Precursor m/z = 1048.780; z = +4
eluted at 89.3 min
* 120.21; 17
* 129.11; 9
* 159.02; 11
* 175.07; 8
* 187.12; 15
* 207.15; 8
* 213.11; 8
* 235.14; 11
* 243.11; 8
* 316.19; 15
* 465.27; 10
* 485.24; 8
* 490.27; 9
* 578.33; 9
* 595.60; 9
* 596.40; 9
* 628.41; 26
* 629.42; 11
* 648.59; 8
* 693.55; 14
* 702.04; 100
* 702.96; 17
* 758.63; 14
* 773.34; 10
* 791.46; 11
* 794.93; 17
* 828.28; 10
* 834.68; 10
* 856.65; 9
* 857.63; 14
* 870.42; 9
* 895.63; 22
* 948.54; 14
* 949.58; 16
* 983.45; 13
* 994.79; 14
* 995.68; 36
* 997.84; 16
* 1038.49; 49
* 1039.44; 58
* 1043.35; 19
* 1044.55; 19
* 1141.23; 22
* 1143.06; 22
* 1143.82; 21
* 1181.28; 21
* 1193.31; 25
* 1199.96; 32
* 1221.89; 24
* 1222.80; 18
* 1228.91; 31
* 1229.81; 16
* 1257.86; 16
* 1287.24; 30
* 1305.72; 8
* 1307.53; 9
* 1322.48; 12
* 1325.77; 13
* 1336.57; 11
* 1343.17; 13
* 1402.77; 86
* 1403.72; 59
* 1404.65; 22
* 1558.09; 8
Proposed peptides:
#1 VSFSSSGLNSLEGEINKGPNVSGLQ[Deamidated]CAIPDLENQKLNFGK	less likely
#2 VSFSSSGLNSLEGEINKGPNVSGLQCAIPDLEN[Deamidated]QKLNFGK	less likely
#3 VSFSSSGLNSLEGEINKGPNVSGLQCAIPDLENQKLNFGK as its M+1 isotope	less likely
#4 VSFSSSGLNSLEGEIN[Deamidated]KGPNVSGLQCAIPDLENQKLNFGK	less likely
Fragment matches under the best match: 465.27 y4, 578.33 y5, 834.68 y7, 948.54 y8, 1305.72 y11, 1402.77 y12, 702.04 y12^2, 758.63 y13^2, 1343.17 y25^2, 995.68 y28^3, 1181.28 y33^3, 1199.96 y34^3, 1228.91 y35^3, 1287.24 y37^3, 187.12 b2, 1558.09 b31^2, 129.11 y1-18, 316.19 b3-18, 490.27 b5-18, 159.02 a2, 1038.49 y19^2 or y29^3, 1044.55 parent-18^4, 120.21 F immonium, 1403.72 y12 isotope

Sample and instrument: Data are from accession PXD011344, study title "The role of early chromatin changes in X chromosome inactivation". Sample organism: Mus musculus. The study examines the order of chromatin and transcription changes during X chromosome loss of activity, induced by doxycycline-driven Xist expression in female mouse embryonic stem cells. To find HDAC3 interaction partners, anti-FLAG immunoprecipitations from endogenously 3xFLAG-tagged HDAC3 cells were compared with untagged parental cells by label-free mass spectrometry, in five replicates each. The sample: strain: TX1072 female embryonic stem cell line or derived clone; material: embryonic stem cell nuclear extract; extract: anti-FLAG immunoprecipitation, on-bead digest. Digestion: trypsin. Mass spectrometer Orbitrap Fusion, fragmentation HCD. Fragment tolerance: 0.5 m/z.